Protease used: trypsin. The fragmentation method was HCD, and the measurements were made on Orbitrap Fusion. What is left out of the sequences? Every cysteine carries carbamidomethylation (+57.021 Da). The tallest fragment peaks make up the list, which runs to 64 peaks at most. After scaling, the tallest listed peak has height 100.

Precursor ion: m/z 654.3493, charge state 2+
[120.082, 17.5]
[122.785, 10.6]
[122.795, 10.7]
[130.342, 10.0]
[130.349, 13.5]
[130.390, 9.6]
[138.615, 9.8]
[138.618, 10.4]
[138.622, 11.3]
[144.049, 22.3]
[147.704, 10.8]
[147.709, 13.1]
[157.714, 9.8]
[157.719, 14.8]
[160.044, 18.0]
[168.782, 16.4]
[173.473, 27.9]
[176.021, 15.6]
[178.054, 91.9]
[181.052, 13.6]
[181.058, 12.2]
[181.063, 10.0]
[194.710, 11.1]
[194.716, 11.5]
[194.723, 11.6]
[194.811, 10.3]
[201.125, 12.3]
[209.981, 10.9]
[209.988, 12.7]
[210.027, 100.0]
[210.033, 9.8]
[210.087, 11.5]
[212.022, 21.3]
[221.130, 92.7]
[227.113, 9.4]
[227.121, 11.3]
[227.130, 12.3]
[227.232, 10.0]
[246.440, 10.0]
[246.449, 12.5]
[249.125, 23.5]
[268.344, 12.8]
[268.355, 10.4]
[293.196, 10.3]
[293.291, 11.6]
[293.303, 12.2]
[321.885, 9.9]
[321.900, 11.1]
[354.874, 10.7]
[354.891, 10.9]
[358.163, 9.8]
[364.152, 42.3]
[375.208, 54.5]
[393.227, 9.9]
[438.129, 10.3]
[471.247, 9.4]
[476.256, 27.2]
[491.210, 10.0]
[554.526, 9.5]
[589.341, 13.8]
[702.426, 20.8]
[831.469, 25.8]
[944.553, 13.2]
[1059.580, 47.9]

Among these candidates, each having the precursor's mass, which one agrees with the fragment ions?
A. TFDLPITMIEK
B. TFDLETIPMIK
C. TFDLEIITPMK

TFDLEIITPMK, choice C.

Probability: 99%
Peak annotations:
120.082,F immonium
221.130,a2
249.125,b2
358.163,int. DLE
364.152,b3
375.208,y3
471.247,int. DLEI
476.256,y4
589.341,y5
702.426,y6
831.469,y7
944.553,y8
1059.580,y9